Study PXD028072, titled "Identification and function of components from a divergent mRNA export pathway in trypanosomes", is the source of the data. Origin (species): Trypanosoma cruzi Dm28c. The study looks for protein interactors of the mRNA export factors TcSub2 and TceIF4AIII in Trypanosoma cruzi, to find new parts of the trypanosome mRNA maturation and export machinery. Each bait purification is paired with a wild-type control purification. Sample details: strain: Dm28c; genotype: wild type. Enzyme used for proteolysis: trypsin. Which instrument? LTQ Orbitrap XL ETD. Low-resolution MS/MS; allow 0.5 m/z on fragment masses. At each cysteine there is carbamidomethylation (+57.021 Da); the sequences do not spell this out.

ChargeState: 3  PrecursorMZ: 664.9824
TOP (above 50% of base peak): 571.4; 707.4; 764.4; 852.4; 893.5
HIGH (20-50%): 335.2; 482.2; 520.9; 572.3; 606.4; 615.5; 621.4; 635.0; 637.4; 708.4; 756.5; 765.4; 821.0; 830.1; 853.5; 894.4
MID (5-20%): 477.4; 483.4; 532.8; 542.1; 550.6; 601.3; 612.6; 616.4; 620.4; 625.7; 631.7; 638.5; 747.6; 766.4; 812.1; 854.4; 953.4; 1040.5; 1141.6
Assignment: LHEQGTSVTM(+15.99)EGPQFSTK
Match probability: 90%
Molecular formula: C84H133N23O31S | Cleavages seen: 7 of 17 | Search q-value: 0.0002 | Observed mass: 1991.925 Da | Residues whose order the peaks leave open: L1-V8, P13-Q14, S16-K18
Explained peaks:
- 335.2: y3
- 477.4: b9++
- 482.2: y4
- 483.4: y4 isotope
- 520.9: y9++
- 550.6: b10++
- 571.4: y10++
- 606.4: b11-H2O++
- 615.5: b11++
- 635.0: b12-H2O++
- 707.4: y6
- 708.4: y6 isotope
- 756.5: b14++
- 764.4: y7
- 765.4: y7 isotope
- 821.0: b15-H2O++
- 830.1: b15++
- 852.4: b8
- 853.5: b8 isotope
- 893.5: y8
- 894.4: y8 isotope
- 953.4: b9
- 1040.5: y9
- 1141.6: y10